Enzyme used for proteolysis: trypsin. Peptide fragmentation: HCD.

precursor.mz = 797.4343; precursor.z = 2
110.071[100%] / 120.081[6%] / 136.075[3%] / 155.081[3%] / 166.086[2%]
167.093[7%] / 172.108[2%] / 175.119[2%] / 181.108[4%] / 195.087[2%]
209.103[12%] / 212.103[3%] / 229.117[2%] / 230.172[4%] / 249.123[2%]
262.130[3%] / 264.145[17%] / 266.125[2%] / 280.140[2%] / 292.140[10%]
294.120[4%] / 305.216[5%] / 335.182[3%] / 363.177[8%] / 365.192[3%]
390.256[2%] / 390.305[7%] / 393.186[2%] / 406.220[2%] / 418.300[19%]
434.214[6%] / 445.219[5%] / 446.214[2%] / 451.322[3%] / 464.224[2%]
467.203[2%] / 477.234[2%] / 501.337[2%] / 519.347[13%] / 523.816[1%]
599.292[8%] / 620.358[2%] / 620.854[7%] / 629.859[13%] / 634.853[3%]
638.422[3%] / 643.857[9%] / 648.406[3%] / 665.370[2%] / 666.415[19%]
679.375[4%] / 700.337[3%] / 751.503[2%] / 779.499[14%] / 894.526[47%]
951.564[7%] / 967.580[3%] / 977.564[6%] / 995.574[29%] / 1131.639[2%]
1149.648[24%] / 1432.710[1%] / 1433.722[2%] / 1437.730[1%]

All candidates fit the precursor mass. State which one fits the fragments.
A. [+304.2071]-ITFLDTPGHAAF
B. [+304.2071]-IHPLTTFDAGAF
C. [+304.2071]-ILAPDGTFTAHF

Answer: A
Matched b and y ions: 13 for A, 4 for B and 2 for C.

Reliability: firm
Interpreted peaks:
imm H	110.071
imm F	120.081
internal PG	155.081
y1	166.086
internal GH-CO	167.093
internal HA-CO	181.108
internal GH	195.087
internal HA	209.103
internal LD	229.117
internal TF	249.123
internal GHA	266.125
internal HAA	280.140
internal PGH	292.140
whole tag	305.216
internal PGHA	363.177
a1	390.305
internal TPGH	393.186
b1	418.300
internal PGHAA	434.214
y4	445.219
internal TFLD	477.234
b2-H2O	501.337
b2	519.347
y6	599.292
b9-H2O 2+	634.853
a3	638.422
b9 2+	643.857
b3-H2O	648.406
b3	666.415
b10 2+	679.375
y7	700.337
a4	751.503
b4	779.499
b5	894.526
a6	967.580
b6-H2O	977.564
b6	995.574
b8-H2O	1131.639
b8	1149.648